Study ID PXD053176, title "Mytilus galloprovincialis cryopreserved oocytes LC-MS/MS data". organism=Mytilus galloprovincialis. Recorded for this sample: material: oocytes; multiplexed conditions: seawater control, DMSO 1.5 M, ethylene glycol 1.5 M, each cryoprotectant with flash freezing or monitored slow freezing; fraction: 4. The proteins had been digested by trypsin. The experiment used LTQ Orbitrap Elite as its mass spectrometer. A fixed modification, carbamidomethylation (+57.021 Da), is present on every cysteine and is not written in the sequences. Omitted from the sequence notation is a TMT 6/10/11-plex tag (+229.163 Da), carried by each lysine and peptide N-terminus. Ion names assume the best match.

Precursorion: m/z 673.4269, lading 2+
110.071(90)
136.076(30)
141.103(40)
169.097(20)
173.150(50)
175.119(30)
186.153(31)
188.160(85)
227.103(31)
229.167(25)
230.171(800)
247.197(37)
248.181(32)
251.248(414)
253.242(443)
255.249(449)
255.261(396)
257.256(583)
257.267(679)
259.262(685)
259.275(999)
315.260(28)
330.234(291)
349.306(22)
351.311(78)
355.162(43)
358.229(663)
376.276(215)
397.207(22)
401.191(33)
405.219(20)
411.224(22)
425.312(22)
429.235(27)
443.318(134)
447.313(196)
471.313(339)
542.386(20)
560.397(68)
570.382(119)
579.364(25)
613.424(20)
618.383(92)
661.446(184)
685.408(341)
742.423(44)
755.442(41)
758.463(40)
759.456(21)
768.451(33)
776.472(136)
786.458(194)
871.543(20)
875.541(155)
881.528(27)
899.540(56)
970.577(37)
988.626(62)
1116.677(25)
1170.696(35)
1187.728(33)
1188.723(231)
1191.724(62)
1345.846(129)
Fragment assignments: y1 (376.276) | y2 (447.313) | y3 (560.397) | y4 (661.446) | y5 (776.472) | y6 (875.541) | y7 (988.626) | b1 (358.229) | b2 (471.313) | b3 (570.382) | b4 (685.408) | b5 (786.458) | b6 (899.540) | b7 (970.577) | y5-H2O (758.463) | b5-H2O (768.451) | b6-H2O (881.528) | a1 (330.234) | a2 (443.318) | a3 (542.386) | a6 (871.543) | precursor (1345.846) | int. IVDT (429.235) | whole tag (230.171)
Rank 1: QIVDTIAK (99%)
Modifications: only the fixed ones | Theoretical neutral mass: 1344.8382 Da | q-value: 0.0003 | Source protein: Vitellogenin (MGAL_10B083961, A0A8B6F3S5) | Protein's organism: Mytilus galloprovincialis | Observed mass: 1344.839 Da | Residues whose order the peaks leave open: none